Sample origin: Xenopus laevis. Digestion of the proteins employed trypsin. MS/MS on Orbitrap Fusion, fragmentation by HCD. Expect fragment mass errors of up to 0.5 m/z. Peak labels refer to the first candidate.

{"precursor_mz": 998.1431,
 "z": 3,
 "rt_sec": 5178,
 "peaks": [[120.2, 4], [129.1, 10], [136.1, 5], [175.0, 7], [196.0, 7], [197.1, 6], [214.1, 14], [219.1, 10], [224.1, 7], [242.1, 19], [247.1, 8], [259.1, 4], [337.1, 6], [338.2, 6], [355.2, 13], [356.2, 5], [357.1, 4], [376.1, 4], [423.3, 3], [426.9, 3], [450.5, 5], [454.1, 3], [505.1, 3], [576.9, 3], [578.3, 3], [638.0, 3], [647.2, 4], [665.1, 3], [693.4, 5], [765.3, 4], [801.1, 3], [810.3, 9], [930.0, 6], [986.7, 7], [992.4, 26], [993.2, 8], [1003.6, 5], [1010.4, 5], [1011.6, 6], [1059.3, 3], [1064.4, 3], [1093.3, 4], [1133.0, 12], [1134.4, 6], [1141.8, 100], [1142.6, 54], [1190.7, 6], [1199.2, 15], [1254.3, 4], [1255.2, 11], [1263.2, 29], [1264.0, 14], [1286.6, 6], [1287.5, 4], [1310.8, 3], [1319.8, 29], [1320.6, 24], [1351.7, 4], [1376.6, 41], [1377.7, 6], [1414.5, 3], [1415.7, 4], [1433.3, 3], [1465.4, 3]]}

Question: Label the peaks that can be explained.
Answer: y1 = 175.0; y3++ = 196.0; y5 = 647.2; y6 = 810.3; y8 = 1010.4; y10 = 1286.6; y15++ = 930.0; y16++ = 1011.6; y18++ = 1141.8; y19++ = 1199.2; y20++ = 1263.2; y21++ = 1319.8; y22++ = 1376.6; b2 = 242.1; b3 = 355.2; b9 = 1134.4; b2-H2O = 224.1; b3-H2O = 337.1; b5-H2O = 578.3; b6-H2O = 693.4; a2 = 214.1; y18-NH3++ or y18-H2O++ = 1133.0; imm. F = 120.2; imm. Y = 136.1; y10 iso1 = 1287.5

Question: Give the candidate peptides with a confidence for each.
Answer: QLIIQDPYYGRDEDFETVYQQCIR
Chance of being right: 99%

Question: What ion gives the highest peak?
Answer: The ion y18++ accounts for m/z 1141.8: the last 18 residues (PYYGRDEDFETVYQQCIR), charge 2+.

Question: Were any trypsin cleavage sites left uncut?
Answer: After R11; 1 in total.